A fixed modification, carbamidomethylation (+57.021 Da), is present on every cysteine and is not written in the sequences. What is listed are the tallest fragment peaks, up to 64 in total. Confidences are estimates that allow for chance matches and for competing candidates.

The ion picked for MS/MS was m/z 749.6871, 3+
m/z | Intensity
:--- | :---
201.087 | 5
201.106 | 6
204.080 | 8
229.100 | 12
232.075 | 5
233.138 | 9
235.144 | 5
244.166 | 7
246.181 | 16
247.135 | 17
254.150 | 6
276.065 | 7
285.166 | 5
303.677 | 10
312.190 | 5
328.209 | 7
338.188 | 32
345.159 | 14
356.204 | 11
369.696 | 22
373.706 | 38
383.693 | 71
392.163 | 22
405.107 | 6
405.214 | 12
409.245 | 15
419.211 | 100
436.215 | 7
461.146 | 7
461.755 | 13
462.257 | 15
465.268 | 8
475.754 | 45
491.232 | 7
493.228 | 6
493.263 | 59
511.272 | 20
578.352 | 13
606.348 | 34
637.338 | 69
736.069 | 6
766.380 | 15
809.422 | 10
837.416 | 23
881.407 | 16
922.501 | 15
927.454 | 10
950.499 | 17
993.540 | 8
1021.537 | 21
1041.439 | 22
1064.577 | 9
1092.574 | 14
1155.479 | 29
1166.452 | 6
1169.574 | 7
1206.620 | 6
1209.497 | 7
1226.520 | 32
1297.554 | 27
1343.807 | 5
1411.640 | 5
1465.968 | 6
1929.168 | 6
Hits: {"RQAHLCALAANCDEPMYVK": 0.99}
Modifications: only the fixed ones
Formula: C94H151N29O29S3
Precursor error: +0.0 ppm
Share of listed intensity explained: 79%
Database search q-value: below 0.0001
Peak annotations: b7^2 419.211 | b6^2 383.693 | y5 637.338 | b4 493.263 | b8^2 475.754 | b5 606.348 | y10 1226.520 | y9 1155.479 | y11 1297.554 | b7 837.416 | y8 1041.439 | int. PMY 392.163 | b9 1021.537 | b9^2 511.272 | b4^2 247.135 | b8 950.499 | y2 246.181 | y7 881.407 | b6 766.380 | a8 922.501 | y3 409.245 | b10 1092.574 | int. LCA 345.159 | a5 578.352 | int. PM 229.100 | b3 356.204 | b5^2 303.677 | a7 809.422 | a10 1064.577 | a9 993.540 | int. CA-CO 204.080 | a4 465.268 | int. CD 276.065 | int. PMYV 491.232 | y10-NH3 1209.497 | int. ANCD 461.146 | a3 328.209 | int. PM-CO 201.106 | int. CDE 405.107 | b11 1206.620 | int. CA 232.075 | b2 285.166

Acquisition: Derived from Dicentrarchus labrax. The sample: material: liver; time: 85 days of feeding. The proteins were cleaved with trypsin. The mass spectrometer was Q Exactive.